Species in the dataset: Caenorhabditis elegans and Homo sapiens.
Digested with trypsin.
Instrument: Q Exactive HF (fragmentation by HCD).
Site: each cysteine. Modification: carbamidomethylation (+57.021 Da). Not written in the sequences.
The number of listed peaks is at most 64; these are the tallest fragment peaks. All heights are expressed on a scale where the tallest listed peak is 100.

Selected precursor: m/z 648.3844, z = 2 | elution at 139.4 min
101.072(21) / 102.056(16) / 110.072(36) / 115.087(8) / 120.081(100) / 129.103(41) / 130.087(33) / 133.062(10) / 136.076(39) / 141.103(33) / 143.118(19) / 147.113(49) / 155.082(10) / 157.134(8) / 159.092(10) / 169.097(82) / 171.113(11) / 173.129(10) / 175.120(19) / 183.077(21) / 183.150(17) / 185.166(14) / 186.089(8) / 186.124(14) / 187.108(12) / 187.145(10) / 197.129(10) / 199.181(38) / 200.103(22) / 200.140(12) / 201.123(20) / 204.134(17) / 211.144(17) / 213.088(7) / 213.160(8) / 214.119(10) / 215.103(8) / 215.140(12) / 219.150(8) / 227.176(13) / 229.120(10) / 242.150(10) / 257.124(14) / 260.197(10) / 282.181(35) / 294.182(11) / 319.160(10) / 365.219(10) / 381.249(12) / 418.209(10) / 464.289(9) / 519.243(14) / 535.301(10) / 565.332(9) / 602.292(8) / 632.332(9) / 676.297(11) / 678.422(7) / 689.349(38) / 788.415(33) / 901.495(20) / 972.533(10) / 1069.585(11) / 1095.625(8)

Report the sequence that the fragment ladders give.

The precursor's neutral mass is 1294.754 Da, given m/z 648.3844 and charge 2+.

Reading the y ions from the C-terminus, with water plus a proton (19.018) as the start:
y1 147.113: +128.095 = K
y2 204.134: +57.021 = G
y3 319.160: +115.026 = D
y5 519.243: +200.083 = a gap (could be A + E, in either order)
y6 632.332: +113.089 = L/I
y7 689.349: +57.017 = G
y8 788.415: +99.066 = V
y9 901.495: +113.080 = L/I
y10 972.533: +71.038 = A
y11 1069.585: +97.052 = P
Mass difference, last y ion to MH+: 226.18 = possibly L/I + L/I

These steps get as far as <226.18>PALVGL<200.083>DGK, leaving the gaps open. L is written for L/I.

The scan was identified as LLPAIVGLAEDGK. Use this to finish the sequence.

- LL: calculated 226.168, observed 226.18
- AE: calculated 200.080, observed 200.083
The peptide's calculated mass is 1294.750 Da.

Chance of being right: 99%
Matched peaks: 147.113 [y1] | 204.134 [y2] | 319.160 [y3] | 519.243 [y5] | 632.332 [y6] | 689.349 [y7] | 788.415 [y8] | 901.495 [y9] | 972.533 [y10] | 1069.585 [y11] | 535.301 [y11^2+] | 227.176 [b2] | 129.103 [y1-H2O] | 130.087 [y1-NH3] | 186.124 [y2-H2O] | 187.108 [y2-NH3] | 199.181 [a2] | 242.150 [int GLA] | 282.181 [int LPA] | 381.249 [int PAIV] | 102.056 [immonium E]